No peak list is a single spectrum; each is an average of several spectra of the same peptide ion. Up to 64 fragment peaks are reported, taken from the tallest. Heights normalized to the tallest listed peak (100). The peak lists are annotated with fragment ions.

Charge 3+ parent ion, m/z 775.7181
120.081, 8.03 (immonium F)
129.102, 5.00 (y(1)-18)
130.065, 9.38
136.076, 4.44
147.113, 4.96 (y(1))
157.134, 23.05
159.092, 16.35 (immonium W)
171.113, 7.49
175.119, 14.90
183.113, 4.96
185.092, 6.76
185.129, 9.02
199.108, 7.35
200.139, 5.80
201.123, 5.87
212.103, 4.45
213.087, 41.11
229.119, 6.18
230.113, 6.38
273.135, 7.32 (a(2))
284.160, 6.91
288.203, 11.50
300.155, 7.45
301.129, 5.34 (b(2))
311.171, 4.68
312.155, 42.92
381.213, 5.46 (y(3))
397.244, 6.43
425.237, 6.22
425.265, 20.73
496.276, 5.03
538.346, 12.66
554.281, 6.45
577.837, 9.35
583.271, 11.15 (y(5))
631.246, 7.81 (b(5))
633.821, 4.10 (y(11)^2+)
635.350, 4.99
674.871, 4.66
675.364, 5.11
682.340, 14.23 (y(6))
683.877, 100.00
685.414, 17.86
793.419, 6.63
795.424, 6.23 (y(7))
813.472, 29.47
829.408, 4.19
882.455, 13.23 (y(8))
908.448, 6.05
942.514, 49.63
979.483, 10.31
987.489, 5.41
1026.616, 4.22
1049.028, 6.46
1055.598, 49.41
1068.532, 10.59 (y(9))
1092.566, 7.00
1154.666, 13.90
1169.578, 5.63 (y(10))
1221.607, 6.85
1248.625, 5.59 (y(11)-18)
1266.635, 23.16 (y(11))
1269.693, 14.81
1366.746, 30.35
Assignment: NWDNTITTIPTWSLVSDSFK
Match probability: 99%
Next best: none found
Chemical formula: C106H157N25O34
Intensity explained: 19%
Cleavages seen: 11 of 19
Protein: Mechanosensing system component YbdG (ybdG, P0AAT4)
Stretches of unproven order: N1-W2, D3-T5, I6-I9, S16-D17, S18-F19

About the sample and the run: Taxonomy: Escherichia coli. Fragmentation was carried out by HCD.